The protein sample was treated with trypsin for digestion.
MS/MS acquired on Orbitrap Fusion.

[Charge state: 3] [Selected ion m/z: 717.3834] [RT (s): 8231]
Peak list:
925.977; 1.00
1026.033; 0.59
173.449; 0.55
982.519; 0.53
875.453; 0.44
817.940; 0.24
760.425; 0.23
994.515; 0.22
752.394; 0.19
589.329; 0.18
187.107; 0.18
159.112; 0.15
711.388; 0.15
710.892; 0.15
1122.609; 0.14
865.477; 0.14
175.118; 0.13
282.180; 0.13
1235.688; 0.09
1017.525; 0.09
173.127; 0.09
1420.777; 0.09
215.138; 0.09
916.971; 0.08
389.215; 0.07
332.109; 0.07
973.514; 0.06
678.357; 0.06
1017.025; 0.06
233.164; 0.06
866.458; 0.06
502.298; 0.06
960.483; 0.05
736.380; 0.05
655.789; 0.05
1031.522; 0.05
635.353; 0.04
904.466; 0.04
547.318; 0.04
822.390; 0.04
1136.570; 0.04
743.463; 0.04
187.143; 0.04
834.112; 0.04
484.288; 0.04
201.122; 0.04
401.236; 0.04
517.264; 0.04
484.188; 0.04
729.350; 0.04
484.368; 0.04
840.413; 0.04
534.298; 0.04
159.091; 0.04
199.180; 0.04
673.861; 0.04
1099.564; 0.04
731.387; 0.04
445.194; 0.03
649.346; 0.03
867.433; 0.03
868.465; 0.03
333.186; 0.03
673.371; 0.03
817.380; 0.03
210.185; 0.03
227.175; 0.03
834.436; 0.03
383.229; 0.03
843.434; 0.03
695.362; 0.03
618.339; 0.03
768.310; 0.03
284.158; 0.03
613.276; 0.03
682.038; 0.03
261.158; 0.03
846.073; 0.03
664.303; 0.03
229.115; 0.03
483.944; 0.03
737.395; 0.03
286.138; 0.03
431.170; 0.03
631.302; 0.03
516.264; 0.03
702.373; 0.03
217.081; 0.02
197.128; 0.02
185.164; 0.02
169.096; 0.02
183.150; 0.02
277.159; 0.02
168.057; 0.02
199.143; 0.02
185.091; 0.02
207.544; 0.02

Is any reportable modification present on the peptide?
No modification to report.

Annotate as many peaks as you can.
a2 159.11, b2-H2O 169.10, int. SL-CO 173.13, y1 175.12, b2 187.11, int. LT-CO 187.14, int. LT-H2O 197.13, int. SL 201.12, int. LT 215.14, int. TD 217.08, b3-H2O 282.18, int. TDD 332.11, b4-H2O 383.23, y3 389.22, b4 401.24, int. LTDD 445.19, y4-H2O 484.29, y4 502.30, b5 516.26, y5 589.33, b6-H2O 613.28, y11-H2O++ 673.37, y11-NH3++ 673.86, y12-NH3++ 702.37, y12++ 710.89, y12++ iso1 711.39, y6 752.39, y13++ 760.43, y14++ 817.94, y7 865.48, y15-H2O++ 866.46, y15++ 875.45, y16-H2O++ 916.97, y16++ 925.98, y17-H2O++ 973.51, y17++ 982.52, y8 994.52, y18-H2O++ 1017.03, y18-NH3++ 1017.53, y18++ 1026.03, y9 1122.61, y10 1235.69, y12 1420.78

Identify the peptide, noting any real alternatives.
VSLTDDVGQLKELYSIVDR
Confidence in the match: 99%
Lower-ranked matches: -